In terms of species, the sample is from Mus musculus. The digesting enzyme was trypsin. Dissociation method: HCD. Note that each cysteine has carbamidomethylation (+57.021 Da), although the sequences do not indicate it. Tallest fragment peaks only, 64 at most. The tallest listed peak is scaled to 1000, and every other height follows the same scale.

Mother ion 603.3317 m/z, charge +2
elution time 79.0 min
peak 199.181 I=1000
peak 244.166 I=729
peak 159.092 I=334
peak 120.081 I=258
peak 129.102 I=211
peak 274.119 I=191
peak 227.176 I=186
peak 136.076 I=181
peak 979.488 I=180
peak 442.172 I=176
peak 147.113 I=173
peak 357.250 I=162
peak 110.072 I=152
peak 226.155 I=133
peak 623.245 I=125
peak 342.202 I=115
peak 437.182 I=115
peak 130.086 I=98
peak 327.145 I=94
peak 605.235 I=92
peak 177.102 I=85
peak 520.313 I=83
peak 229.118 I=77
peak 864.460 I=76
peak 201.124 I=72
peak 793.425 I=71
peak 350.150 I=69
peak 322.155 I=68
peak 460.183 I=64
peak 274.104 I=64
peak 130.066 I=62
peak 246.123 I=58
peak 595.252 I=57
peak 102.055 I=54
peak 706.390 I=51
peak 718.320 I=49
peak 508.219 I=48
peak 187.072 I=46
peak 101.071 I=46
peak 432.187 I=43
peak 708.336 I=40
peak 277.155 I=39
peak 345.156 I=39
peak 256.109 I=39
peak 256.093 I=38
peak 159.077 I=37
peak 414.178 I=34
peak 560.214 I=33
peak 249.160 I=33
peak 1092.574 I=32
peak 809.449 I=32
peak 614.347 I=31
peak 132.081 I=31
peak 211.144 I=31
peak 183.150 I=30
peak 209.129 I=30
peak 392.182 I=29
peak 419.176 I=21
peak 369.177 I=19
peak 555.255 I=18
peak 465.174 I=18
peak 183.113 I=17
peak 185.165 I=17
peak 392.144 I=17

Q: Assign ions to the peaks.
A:
| m/z | ion |
|---|---|
| 129.102 | y1-H2O+ |
| 130.086 | y1-NH3+ |
| 136.076 | imm(Y) |
| 147.113 | y1+ |
| 159.077 | internal AS |
| 159.092 | imm(W) |
| 183.150 | internal LP-CO |
| 187.072 | internal DA |
| 199.181 | a2+ |
| 201.124 | internal LD-CO |
| 211.144 | internal LP |
| 226.155 | y2-H2O+ |
| 227.176 | b2+ |
| 229.118 | internal LD |
| 244.166 | y2+ |
| 246.123 | internal SW-CO |
| 249.160 | internal YL-CO |
| 256.093 | internal DAS-H2O |
| 256.109 | internal SW-H2O |
| 274.104 | internal DAS |
| 274.119 | internal SW |
| 277.155 | internal YL |
| 322.155 | internal WY-CO |
| 327.145 | internal ASW-H2O |
| 342.202 | b3+ |
| 345.156 | internal ASW |
| 350.150 | internal WY |
| 357.250 | y3+ |
| 437.182 | internal SWY |
| 460.183 | internal DASW |
| 508.219 | internal ASWY |
| 520.313 | y4+ |
| 706.390 | y5+ |
| 793.425 | y6+ |
| 864.460 | y7+ |
| 979.488 | y8+ |
| 1092.574 | y9+ |

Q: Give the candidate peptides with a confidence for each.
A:
- LLDASWYLPK (confident)

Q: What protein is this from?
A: 3-mercaptopyruvate sulfurtransferase (Mpst, Q99J99), residues 31 to 40.